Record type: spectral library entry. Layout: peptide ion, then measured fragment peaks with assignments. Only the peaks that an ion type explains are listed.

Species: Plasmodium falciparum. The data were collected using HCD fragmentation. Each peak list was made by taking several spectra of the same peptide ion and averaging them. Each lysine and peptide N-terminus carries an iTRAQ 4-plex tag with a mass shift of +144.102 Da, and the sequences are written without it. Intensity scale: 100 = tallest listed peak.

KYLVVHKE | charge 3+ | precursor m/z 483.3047
- 110.071 | 54 [immonium H]
- 145.109 | 63 [intact tag]
- 279.161 | 54 [y3^2+]
- 328.695 | 36 [y4^2+]
- 347.228 | 71 [b3^2+]
- 378.229 | 19 [y5^2+]
- 396.762 | 100 [b4^2+]
- 420.255 | 55 [y2]
- 446.298 | 35 [b5^2+]
- 514.824 | 11 [b6^2+]
- 515.332 | 15 [b6^2+ isotope]
- 557.316 | 97 [y3]
- 656.383 | 86 [y4]
- 693.454 | 15 [b3]
- 755.453 | 34 [y5]
- 792.520 | 38 [b4]
- 891.590 | 18 [b5]
Assignment confidence: 0.90

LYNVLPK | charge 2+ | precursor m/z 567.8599
- 136.076 | 21 [immonium Y]
- 145.109 | 66 [intact tag]
- 230.199 | 9 [a1]
- 258.194 | 12 [b1]
- 274.188 | 2 [y1-NH3]
- 278.114 | 8 [int. YN]
- 291.215 | 100 [y1]
- 370.258 | 5 [y2-H2O]
- 388.268 | 93 [y2]
- 483.343 | 2 [y3-H2O]
- 501.354 | 13 [y3]
- 507.307 | 3 [a3]
- 535.301 | 23 [b3]
- 606.376 | 7 [a4]
- 634.370 | 16 [b4]
- 747.455 | 4 [b5]
- 877.531 | 5 [y6]
Assignment confidence: 0.99

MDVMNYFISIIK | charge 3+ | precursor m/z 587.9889
- 136.076 | 71 [immonium Y]
- 145.108 | 4 [intact tag]
- 173.129 | 13 [int. IS-CO]
- 183.113 | 2 [int. IS-H2O]
- 201.124 | 11 [int. IS]
- 233.165 | 6 [int. FI-CO]
- 246.091 | 2 [int. MN]
- 250.119 | 2 [int. NY-CO]
- 259.195 | 1 [y3^2+]
- 261.160 | 2 [int. FI]
- 276.151 | 2 [b1]
- 278.115 | 1 [int. NY]
- 291.216 | 63 [y1]
- 296.197 | 5 [int. ISI-H2O]
- 314.208 | 2 [int. ISI]
- 330.182 | 5 [int. FIS-H2O]
- 348.193 | 1 [int. FIS]
- 391.178 | 23 [b2]
- 404.300 | 86 [y2]
- 462.251 | 2 [a3]
- 490.247 | 34 [b3]
- 517.384 | 22 [y3]
- 593.294 | 3 [a4]
- 604.417 | 76 [y4]
- 621.287 | 27 [b4]
- 699.491 | 2 [y5-H2O]
- 707.337 | 6 [a5]
- 717.501 | 25 [y5]
- 735.330 | 100 [b5]
- 864.570 | 5 [y6]
- 870.399 | 16 [a6]
- 880.390 | 1 [b6-H2O]
- 898.394 | 63 [b6]
- 1017.468 | 4 [a7]
- 1028.435 | 1 [b7-NH3]
- 1045.463 | 14 [b7]
- 1227.574 | 3 [b9-H2O]
Assignment confidence: 0.99

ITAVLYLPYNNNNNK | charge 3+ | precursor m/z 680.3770
- 136.076 | 72 [immonium Y]
- 145.109 | 12 [intact tag]
- 183.150 | 3 [int. LP-CO]
- 211.145 | 3 [int. LP]
- 229.094 | 10 [int. NN]
- 233.130 | 28 [int. PY-CO]
- 258.194 | 5 [b1]
- 261.125 | 10 [int. PY]
- 278.115 | 2 [int. YN]
- 291.216 | 39 [y1]
- 359.242 | 5 [b2]
- 375.168 | 7 [int. PYN]
- 388.233 | 4 [y2-NH3]
- 402.285 | 4 [a3]
- 405.260 | 23 [y2]
- 412.270 | 4 [b3-H2O]
- 430.280 | 52 [b3]
- 501.354 | 10 [a4]
- 502.277 | 4 [y3-NH3]
- 519.303 | 15 [y3]
- 529.349 | 100 [b4]
- 552.766 | 4 [y8-NH3^2+]
- 553.263 | 4 [y8-NH3^2+ isotope]
- 553.758 | 3 [y8-NH3^2+ 2nd isotope]
- 614.439 | 3 [a5]
- 616.320 | 4 [y4-NH3]
- 633.347 | 12 [y4]
- 642.434 | 92 [b5]
- 730.365 | 4 [y5-NH3]
- 747.390 | 9 [y5]
- 748.382 | 8 [y5 isotope]
- 777.503 | 5 [a6]
- 805.498 | 20 [b6]
- 844.407 | 6 [y6-NH3]
- 845.400 | 7 [y6-NH3 isotope]
- 1007.471 | 4 [y7-NH3]
- 1104.524 | 7 [y8-NH3]
Assignment confidence: 0.99

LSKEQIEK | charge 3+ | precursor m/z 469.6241
- 145.109 | 65 [intact tag]
- 230.199 | 11 [a1]
- 258.108 | 6 [int. EQ]
- 258.193 | 13 [b1]
- 291.215 | 100 [y1]
- 309.215 | 12 [b3^2+]
- 345.226 | 3 [b2]
- 373.737 | 37 [b4^2+]
- 402.248 | 38 [y2-H2O]
- 420.258 | 65 [y2]
- 437.766 | 68 [b5^2+]
- 463.621 | 16 [p-H2O^3+]
- 463.952 | 36 [p-NH3^3+]
- 489.279 | 12 [int. SKE]
- 494.310 | 9 [b6^2+]
- 531.825 | 18 [y6^2+]
- 533.343 | 40 [y3]
- 558.830 | 11 [b7^2+]
- 566.336 | 5 [y7-H2O^2+]
- 566.831 | 13 [y7-NH3^2+]
- 575.341 | 87 [y7^2+]
- 617.338 | 12 [int. SKEQ]
- 617.425 | 2 [b3]
- 643.392 | 9 [y4-H2O]
- 644.375 | 21 [y4-NH3]
- 661.402 | 17 [y4]
- 746.468 | 7 [b4]
- 772.435 | 8 [y5-H2O]
- 790.445 | 19 [y5]
- 874.528 | 7 [b5]
Assignment confidence: 0.99